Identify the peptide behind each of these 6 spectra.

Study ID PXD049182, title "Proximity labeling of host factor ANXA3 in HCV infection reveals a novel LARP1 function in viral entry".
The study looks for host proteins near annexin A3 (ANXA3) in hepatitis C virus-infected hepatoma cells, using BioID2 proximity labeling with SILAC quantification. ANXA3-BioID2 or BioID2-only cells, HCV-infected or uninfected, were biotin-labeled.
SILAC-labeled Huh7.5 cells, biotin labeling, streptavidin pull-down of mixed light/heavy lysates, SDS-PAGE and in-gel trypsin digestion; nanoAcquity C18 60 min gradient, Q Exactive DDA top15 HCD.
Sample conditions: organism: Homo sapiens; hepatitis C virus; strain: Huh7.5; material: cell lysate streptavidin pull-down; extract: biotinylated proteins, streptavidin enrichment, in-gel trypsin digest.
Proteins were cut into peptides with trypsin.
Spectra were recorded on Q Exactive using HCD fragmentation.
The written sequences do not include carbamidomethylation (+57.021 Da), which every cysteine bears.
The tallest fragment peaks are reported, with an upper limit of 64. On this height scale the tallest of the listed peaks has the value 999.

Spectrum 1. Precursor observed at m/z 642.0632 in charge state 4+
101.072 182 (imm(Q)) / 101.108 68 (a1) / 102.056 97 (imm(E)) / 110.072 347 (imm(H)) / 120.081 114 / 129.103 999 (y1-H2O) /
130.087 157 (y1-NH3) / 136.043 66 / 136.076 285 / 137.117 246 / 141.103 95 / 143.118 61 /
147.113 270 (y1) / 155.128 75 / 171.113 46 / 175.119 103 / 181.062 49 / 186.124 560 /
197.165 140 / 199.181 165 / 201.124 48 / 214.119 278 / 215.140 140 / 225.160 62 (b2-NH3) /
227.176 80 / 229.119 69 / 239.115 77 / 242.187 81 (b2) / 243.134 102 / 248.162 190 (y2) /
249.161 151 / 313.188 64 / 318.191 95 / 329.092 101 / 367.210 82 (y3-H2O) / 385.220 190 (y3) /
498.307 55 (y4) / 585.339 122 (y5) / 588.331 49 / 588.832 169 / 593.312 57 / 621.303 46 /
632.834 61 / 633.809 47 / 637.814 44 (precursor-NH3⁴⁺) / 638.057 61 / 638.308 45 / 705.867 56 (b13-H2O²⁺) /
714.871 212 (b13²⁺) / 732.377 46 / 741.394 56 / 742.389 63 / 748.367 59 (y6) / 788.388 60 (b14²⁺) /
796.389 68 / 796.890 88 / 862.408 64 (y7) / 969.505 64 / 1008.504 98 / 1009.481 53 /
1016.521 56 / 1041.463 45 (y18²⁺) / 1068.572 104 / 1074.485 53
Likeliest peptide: KLLEGEESRLESGM(ox)QNM(diox)SIHTK (90%)

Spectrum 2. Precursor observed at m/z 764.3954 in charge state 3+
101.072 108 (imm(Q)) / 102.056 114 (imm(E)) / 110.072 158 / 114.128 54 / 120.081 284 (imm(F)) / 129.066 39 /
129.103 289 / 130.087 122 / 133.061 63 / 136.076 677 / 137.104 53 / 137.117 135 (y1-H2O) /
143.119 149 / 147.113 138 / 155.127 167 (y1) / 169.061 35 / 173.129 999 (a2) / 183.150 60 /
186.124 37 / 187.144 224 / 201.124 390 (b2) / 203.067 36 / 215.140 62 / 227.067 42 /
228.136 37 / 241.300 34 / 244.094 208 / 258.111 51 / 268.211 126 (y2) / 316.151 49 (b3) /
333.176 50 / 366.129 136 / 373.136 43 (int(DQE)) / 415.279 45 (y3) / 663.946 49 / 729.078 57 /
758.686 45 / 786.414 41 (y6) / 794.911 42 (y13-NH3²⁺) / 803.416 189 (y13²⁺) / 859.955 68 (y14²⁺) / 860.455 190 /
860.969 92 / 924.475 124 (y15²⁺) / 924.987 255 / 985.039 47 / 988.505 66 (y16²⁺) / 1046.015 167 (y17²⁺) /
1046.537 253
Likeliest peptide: SLDQEIAR(+10)PLENENQEFLK(+8) (99%)

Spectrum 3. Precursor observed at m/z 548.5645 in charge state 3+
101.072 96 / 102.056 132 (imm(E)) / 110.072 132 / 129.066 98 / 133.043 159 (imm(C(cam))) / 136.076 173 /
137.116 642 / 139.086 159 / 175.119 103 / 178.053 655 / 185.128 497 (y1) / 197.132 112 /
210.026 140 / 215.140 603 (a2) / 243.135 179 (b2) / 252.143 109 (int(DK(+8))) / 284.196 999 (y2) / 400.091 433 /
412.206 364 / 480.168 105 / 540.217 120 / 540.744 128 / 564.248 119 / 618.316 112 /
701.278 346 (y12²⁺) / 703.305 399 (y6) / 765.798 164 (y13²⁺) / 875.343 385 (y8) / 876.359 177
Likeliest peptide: IECDDK(+8)GDGSCDVR(+10) (90%)

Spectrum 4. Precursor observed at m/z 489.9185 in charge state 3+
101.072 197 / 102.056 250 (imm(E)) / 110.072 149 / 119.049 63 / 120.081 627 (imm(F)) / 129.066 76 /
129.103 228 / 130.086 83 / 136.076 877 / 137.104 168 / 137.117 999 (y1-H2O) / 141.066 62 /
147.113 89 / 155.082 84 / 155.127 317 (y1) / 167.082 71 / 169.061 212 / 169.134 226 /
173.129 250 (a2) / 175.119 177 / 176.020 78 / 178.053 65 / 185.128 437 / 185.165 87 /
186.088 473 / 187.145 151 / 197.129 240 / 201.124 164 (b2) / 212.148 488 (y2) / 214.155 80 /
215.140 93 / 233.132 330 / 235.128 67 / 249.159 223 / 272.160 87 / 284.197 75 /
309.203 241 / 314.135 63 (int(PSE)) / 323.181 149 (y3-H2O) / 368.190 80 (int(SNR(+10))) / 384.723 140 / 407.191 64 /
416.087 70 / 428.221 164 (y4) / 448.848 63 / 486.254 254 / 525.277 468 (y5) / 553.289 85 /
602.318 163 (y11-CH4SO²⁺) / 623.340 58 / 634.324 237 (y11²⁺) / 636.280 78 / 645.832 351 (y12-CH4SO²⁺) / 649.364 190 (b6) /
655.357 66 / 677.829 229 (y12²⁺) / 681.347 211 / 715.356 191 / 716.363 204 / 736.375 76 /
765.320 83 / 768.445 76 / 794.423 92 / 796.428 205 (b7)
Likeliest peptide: LSNR(+10)PAFM(ox)PSEGK(+8) (95%)

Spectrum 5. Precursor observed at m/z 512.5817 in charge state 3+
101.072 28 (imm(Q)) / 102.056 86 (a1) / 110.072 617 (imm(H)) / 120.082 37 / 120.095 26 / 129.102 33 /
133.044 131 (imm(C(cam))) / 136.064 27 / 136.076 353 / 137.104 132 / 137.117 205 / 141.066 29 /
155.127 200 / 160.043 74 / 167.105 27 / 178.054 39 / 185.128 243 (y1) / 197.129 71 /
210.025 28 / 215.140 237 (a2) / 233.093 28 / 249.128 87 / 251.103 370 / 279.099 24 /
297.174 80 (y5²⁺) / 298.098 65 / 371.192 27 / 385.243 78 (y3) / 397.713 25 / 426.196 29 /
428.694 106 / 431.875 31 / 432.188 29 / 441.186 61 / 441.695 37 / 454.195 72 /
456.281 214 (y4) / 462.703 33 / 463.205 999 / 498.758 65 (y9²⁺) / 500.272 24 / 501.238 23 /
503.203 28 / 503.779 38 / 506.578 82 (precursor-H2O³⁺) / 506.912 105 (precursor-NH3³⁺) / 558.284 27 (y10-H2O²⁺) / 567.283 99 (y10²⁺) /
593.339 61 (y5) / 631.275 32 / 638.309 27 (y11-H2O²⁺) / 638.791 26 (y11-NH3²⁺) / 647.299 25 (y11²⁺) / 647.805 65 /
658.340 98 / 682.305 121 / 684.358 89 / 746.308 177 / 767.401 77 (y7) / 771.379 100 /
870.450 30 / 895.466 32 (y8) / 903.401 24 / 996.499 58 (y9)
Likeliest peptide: ELCHTQSSHASLR(+10) (99%)

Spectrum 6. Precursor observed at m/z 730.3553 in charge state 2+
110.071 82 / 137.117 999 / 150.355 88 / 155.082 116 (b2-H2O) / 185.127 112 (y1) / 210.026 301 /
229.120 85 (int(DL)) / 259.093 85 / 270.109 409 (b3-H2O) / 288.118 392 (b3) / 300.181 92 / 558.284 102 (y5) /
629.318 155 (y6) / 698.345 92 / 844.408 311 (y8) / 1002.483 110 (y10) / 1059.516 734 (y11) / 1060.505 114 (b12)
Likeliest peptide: ATDLGGTSQAGTSQR(+10) (99%)